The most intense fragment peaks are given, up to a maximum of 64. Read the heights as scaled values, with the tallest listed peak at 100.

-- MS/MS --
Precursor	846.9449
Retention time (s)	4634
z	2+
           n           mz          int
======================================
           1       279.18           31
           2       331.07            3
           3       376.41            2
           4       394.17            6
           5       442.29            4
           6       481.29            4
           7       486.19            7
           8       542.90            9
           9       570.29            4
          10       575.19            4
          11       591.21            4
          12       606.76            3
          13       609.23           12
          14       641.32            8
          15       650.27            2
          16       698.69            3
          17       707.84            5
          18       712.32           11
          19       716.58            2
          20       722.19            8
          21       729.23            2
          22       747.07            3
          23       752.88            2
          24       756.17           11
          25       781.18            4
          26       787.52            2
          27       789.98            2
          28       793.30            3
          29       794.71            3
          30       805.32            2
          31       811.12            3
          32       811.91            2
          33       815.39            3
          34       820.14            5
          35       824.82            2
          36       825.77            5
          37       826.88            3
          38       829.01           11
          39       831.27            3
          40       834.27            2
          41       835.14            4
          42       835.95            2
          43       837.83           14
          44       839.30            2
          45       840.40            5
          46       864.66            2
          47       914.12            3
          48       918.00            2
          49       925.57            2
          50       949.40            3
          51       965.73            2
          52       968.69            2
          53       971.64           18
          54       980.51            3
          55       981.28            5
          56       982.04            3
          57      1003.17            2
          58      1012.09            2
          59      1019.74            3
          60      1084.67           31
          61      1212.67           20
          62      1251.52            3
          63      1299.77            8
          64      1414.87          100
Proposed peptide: (+229.16)-LVQAAQMLQSDPY (99%)
Modified residues: a TMT 6/10/11-plex tag on the N-terminus
Molecular formula: C72[13C]4H122N17[15N]O23S
Monoisotopic mass: 1691.8755 Da
Intensity explained: 66%
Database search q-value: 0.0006
From protein: Vinculin (Vcl, Q64727)
Residues: 88-100
Residues the ladder does not order: L1-V2, P12-Y13
Assigned peaks:
1414.87: b11
279.18: y2
1084.67: b8
1212.67: b9
971.64: b7
837.83: precursor-H2O++
609.23: y5
712.32: b5
1299.77: b10
722.19: y6
641.32: b4
394.17: y3
840.40: b6
981.28: y8
481.29: y4
570.29: b3
442.29: b2
591.21: y5-H2O
1251.52: y11

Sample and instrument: Source species: Mus musculus. Experimental condition: material: liver; strain: Collaborative Cross inbred strains (mixed); mixed: 10 Collaborative Cross mice of both sexes plus pooled reference channel. Digestion: trypsin. The instrument in this experiment was Orbitrap Fusion Lumos; ions were fragmented by CID. Fragment masses are of low resolution, good to about 0.5 m/z.